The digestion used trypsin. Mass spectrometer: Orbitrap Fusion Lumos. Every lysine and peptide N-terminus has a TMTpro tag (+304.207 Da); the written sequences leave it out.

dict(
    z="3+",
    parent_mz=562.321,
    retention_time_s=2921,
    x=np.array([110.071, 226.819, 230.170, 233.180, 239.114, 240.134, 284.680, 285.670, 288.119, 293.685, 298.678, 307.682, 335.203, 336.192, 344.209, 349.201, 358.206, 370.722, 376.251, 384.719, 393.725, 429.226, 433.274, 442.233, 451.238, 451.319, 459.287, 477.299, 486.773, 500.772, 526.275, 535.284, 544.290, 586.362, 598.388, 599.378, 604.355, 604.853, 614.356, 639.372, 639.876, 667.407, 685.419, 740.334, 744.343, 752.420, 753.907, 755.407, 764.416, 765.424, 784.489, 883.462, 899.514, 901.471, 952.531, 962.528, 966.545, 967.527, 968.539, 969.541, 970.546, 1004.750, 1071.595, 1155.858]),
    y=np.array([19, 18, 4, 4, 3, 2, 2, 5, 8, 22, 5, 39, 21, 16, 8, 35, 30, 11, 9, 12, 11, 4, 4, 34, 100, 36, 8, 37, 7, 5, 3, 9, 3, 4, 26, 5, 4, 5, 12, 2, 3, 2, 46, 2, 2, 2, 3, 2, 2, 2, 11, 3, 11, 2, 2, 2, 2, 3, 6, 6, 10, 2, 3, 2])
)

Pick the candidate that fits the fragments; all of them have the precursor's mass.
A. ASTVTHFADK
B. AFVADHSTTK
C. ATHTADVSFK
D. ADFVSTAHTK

C. Ion types: b and y; matched: 2 for A, 3 for B, 17 for C and 2 for D.

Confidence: 99%
Labelled peaks: 110.071 [immonium H], 239.114 [internal TH], 288.119 [internal TAD], 298.678 [b3-H2O^2], 307.682 [b3^2], 349.201 [b4-H2O^2], 358.206 [b4^2], 376.251 [b1], 384.719 [b5-H2O^2], 393.725 [b5^2], 442.233 [b6-H2O^2], 451.238 [b6^2], 451.319 [y1], 459.287 [b2-H2O], 477.299 [b2], 500.772 [b7^2], 535.284 [b8-H2O^2], 544.290 [b8^2], 586.362 [a3], 598.388 [y2], 614.356 [b3], 667.407 [y3-H2O], 685.419 [y3], 784.489 [y4], 883.462 [b6-H2O], 899.514 [y5], 901.471 [b6], 970.546 [y6], 1071.595 [y7]